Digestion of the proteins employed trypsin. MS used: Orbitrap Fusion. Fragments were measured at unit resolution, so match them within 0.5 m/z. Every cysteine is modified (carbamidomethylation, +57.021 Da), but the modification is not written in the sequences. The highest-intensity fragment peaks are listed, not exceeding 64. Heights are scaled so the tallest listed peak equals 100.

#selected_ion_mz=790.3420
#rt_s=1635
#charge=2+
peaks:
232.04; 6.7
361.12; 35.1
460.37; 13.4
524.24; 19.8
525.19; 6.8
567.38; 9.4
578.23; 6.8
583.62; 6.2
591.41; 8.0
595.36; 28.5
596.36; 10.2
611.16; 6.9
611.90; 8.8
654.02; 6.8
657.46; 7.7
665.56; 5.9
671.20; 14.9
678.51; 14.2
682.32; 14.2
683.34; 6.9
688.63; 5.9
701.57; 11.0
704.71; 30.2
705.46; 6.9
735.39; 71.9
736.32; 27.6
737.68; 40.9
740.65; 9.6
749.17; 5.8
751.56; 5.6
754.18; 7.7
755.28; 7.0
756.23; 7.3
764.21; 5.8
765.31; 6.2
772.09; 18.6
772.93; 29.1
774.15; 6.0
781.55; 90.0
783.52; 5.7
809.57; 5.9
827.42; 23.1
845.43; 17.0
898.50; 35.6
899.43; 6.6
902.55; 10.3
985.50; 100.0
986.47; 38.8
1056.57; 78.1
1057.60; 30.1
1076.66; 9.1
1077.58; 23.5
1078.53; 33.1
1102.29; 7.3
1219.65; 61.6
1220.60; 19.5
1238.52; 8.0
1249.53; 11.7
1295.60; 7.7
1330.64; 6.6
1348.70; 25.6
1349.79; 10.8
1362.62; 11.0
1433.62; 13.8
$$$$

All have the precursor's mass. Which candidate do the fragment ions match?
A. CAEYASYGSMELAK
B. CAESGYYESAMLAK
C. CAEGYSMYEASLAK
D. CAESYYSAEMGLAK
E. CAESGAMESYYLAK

Answer: A
Matched b and y ions per candidate: 19 for A, 8 for B, 8 for C, 9 for D and 8 for E.

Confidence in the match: 99%
Annotation: y4 = 460.37, y5 +M = 591.41, y6 +S = 678.51, y7 +G = 735.39, y8 +Y = 898.50, y9 +S = 985.50, y10 +A = 1056.57, y11 +Y = 1219.65, y12 +E = 1348.70, b2 +CA = 232.04, b3 +E = 361.12, b4 +Y = 524.24, b5 +A = 595.36, b6 +S = 682.32, b7 +Y = 845.43, b11 = 1249.53, b12 +L = 1362.62, b13 +A = 1433.62, y12-18 = 1330.64, y13-18^2 = 701.57, b5-17 = 578.23, b7-18 = 827.42, a5 = 567.38, prec-18^2 = 781.55, b4 iso1 = 525.19, b5 iso1 = 596.36, b6 iso1 = 683.34, y7 iso1 = 736.32, y8 iso1 = 899.43, y9 iso1 = 986.47, y10 iso1 = 1057.60, y11 iso1 = 1220.60, y12 iso1 = 1349.79